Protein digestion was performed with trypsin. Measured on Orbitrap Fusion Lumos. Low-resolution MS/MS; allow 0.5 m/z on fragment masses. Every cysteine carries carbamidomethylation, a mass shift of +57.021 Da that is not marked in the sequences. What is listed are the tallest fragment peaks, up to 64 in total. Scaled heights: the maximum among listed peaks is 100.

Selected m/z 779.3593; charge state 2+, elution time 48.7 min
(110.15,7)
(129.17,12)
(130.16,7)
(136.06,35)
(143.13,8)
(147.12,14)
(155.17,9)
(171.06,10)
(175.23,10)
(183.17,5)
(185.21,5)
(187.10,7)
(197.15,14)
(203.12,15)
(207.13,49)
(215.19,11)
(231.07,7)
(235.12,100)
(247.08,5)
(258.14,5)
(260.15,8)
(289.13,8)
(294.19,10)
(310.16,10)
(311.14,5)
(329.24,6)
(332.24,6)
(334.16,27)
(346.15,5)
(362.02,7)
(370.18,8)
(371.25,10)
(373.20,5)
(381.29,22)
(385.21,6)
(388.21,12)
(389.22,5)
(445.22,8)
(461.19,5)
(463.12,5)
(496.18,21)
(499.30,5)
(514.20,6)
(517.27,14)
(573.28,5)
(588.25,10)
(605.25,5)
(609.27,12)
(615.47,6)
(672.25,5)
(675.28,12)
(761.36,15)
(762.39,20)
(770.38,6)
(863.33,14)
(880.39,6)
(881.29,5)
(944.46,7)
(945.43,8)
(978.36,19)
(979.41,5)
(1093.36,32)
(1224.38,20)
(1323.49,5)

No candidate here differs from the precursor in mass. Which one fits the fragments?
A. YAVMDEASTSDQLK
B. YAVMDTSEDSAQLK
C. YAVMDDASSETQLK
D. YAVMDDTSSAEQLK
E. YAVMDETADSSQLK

The answer is D, YAVMDDTSSAEQLK. Looking at matched b and y ions, we get 10 for A, 9 for B, 10 for C, 15 for D and 10 for E.

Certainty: 99%
Fragment ions:
147.12 → y1
260.15 → y2
388.21 → y3
517.27 → y4
588.25 → y5
675.28 → y6
762.39 → y7
863.33 → y8
978.36 → y9
1093.36 → y10
1224.38 → y11
1323.49 → y12
235.12 → b2
334.16 → b3
370.18 → y3-H2O
371.25 → y3-NH3
499.30 → y4-H2O
207.13 → a2
770.38 → precursor-H2O 2+
979.41 → y9 isotope